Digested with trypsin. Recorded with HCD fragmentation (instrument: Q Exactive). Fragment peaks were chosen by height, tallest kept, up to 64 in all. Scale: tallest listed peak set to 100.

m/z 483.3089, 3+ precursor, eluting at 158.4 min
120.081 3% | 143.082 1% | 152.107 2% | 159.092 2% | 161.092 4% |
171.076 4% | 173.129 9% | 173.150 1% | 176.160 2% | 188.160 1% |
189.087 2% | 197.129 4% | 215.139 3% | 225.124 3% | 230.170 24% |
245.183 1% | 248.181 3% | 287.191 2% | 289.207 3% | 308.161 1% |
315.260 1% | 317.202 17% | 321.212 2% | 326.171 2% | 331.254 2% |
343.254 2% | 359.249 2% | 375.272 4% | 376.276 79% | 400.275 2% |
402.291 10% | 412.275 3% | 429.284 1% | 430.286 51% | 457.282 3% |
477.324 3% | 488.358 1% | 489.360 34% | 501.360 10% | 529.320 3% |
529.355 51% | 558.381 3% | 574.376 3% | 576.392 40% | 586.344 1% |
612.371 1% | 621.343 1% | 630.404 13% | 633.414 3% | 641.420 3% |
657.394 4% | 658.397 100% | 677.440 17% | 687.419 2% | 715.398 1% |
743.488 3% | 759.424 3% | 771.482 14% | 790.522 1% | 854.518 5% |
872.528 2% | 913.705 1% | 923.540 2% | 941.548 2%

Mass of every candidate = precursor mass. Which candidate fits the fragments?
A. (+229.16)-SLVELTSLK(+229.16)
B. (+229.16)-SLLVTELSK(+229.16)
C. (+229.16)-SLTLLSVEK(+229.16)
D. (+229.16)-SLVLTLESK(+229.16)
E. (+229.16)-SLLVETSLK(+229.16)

Best fit: A
Number of matched b and y ions: 12 for A, 6 for B, 3 for C, 5 for D and 9 for E.

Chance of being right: 0.99
Annotation: b4 = 658.397, y1 = 376.276, b3 = 529.355, b2 = 430.286, y3 = 576.392, y2 = 489.360, intact tag = 230.170, b1 = 317.202, y4 = 677.440, b5 = 771.482, a4 = 630.404, a2 = 402.291, a3 = 501.360, b6-H2O = 854.518, internal TS-H2O = 171.076, internal LT-H2O = 197.129, internal TS-CO = 161.092, internal LT = 215.139, a5 = 743.488, a1 = 289.207, b2-H2O = 412.275, y3-H2O = 558.381, b7-H2O = 941.548, y1-NH3 = 359.249, internal TS = 189.087, b6 = 872.528, y5 = 790.522, y2(2+) = 245.183